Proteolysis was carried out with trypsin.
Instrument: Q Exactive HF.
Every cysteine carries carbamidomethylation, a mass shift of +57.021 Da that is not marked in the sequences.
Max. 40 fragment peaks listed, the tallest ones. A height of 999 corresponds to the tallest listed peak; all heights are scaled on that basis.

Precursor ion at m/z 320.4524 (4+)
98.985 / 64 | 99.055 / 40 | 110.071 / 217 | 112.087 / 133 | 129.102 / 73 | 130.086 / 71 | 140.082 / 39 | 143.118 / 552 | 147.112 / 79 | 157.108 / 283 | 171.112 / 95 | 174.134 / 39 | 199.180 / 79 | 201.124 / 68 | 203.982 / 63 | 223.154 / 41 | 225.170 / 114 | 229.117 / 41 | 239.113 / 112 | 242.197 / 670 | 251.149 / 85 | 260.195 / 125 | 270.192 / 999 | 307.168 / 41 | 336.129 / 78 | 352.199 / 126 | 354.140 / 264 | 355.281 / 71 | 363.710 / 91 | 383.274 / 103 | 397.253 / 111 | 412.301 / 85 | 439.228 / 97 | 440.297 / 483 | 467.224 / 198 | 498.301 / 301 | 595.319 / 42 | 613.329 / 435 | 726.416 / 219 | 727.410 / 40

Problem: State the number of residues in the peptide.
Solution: It has 11 residues.

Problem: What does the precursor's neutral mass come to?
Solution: 1277.780 Da, where the mass equals 4 times (m/z − 1.00728).

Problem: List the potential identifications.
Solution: RILGLLDTHLK (confidence 99%)

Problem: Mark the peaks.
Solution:
110.071 → imm(H)
112.087 → imm(R-NH3)
129.102 → y1-H2O
130.086 → y1-NH3
143.118 → internal-LG-CO
147.112 → y1
171.112 → internal-LG
201.124 → internal-LD-CO
223.154 → internal-HL-CO
229.117 → internal-LD
239.113 → internal-TH
242.197 → a2
251.149 → internal-HL
260.195 → y2
270.192 → b2
307.168 → y5++
336.129 → internal-DTH-H2O
352.199 → internal-THL
354.140 → internal-DTH
355.281 → a3
363.710 → y6++
383.274 → b3
397.253 → y3
412.301 → a4
440.297 → b4
467.224 → internal-LDTH
498.301 → y4
595.319 → y5-H2O
613.329 → y5
726.416 → y6

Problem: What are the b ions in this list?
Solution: b2, b3 and b4.

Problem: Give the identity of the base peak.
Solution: m/z 270.192 is labelled b2, which refers to the first 2 residues (RI), charge 1+.

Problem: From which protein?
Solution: Elongation factor 1-gamma (Eef1g, Q9D8N0), residues 137 to 147.

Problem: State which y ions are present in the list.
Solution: y1, y2, y3, y4, y5 and y6.